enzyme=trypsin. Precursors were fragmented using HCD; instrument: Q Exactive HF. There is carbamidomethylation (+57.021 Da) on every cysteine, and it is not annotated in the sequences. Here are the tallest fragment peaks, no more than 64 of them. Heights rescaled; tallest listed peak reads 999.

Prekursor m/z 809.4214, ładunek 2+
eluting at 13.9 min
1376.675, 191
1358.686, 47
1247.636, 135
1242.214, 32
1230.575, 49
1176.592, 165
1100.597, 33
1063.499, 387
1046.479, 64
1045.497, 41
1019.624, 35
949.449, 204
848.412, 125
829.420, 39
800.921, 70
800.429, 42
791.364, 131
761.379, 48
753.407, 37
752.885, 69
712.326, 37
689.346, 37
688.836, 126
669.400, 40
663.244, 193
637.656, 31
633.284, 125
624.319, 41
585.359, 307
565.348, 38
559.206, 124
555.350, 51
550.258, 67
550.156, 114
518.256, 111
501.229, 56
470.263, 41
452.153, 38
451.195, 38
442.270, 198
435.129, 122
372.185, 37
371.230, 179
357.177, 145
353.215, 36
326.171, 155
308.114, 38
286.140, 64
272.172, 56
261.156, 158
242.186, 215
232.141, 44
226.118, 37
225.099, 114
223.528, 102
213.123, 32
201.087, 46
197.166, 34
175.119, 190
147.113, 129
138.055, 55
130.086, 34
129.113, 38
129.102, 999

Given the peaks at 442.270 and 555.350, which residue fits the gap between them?
The distance between the peaks is 113.080, which fits the residue mass of leucine or isoleucine (L/I), 113.084.

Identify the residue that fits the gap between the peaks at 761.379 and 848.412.
The two peaks differ by 87.033; this matches serine (S), residue mass 87.032.

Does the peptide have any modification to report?
No modification to report.

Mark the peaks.
147.113 [y1 +K] | 261.156 [y2 +N] | 518.256 [y4 +QE] | 633.284 [y5 +D] | 761.379 [y6 +K] | 848.412 [y7 +S] | 949.449 [y8 +T] | 1063.499 [y9 +N] | 1176.592 [y10 +I] | 1247.636 [y11 +A] | 624.319 [y11²⁺] | 1376.675 [y12 +E] | 688.836 [y12²⁺] | 752.885 [y13²⁺ +K] | 242.186 [b2 +LK] | 371.230 [b3 +E] | 442.270 [b4 +A] | 555.350 [b5 +I] | 669.400 [b6 +N] | 1100.597 [b10] | 129.102 [y1-H2O] | 130.086 [y1-NH3] | 372.185 [y3-H2O] | 501.229 [y4-NH3] | 1045.497 [y9-H2O] | 1046.479 [y9-NH3] | 1230.575 [y11-NH3] | 353.215 [b3-H2O] | 753.407 [b7-NH3] | 800.429 [precursor-H2O²⁺] | 800.921 [precursor-NH3²⁺] | 201.087 [internal-EA]

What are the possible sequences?
LKEAINTSKDQENK - 99%